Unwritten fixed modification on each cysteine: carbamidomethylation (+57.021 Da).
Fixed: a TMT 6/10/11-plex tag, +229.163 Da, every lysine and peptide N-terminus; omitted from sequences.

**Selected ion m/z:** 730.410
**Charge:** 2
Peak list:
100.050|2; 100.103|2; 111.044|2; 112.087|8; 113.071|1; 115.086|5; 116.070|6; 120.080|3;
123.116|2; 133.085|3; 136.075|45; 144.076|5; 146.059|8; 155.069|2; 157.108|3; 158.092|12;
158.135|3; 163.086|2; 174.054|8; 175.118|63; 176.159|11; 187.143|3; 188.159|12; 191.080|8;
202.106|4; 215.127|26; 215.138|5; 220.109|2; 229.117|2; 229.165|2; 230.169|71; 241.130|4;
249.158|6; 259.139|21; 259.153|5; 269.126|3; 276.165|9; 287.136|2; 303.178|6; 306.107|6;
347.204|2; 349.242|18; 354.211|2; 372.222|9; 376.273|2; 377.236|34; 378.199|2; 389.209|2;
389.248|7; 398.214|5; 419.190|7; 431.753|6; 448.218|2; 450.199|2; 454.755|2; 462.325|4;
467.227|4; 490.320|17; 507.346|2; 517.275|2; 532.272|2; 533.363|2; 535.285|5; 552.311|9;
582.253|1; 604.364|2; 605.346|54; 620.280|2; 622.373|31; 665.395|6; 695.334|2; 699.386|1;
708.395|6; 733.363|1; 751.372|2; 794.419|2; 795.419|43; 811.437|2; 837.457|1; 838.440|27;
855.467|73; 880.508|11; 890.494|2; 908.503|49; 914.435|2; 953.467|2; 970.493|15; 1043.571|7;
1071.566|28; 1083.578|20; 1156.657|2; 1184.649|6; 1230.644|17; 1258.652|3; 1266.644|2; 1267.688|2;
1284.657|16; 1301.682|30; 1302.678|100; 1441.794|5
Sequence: FLDW(kyn)LYLTR
Match confidence: fairly confident
Other possibilities: n/a
Mods: oxidation to kynurenine on W4
Calculated mass: 1458.8074 Da
Explained intensity: 64%
Bonds covered: 8 of 8
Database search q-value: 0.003
Observed mass: 1458.805 Da
Peak annotations:
* 175.118 = y1
* 276.165 = y2
* 389.248 = y3
* 552.311 = y4
* 665.395 = y5
* 855.467 = y6
* 970.493 = y7
* 1083.578 = y8
* 377.236 = b1
* 490.320 = b2
* 605.346 = b3
* 795.419 = b4
* 908.503 = b5
* 1071.566 = b6
* 1184.649 = b7
* 157.108 = y1-18
* 158.092 = y1-17
* 259.139 = y2-17
* 372.222 = y3-17
* 535.285 = y4-17
* 837.457 = y6-18
* 838.440 = y6-17
* 953.467 = y7-17
* 890.494 = b5-18
* 1267.688 = b8-18
* 349.242 = a1
* 462.325 = a2
* 880.508 = a5
* 1043.571 = a6
* 1156.657 = a7
* 187.143 = internal LT-28
* 215.138 = internal LT
* 229.117 = internal LD
* 306.107 = internal DW(kyn)
* 378.199 = internal YLT
* 419.190 = internal LDW(kyn)
* 467.227 = internal W(kyn)LY
* 532.272 = internal LDW(kyn)L
* 582.253 = internal DW(kyn)LY
* 112.087 = immonium R-17
* 120.080 = immonium F
* 136.075 = immonium Y
* 230.169 = whole tag

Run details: The biological source of the sample is Nematostella vectensis. Sample conditions: material: decellularized mesoglea (extracellular matrix). Enzyme: trypsin. Instrument used: Q Exactive.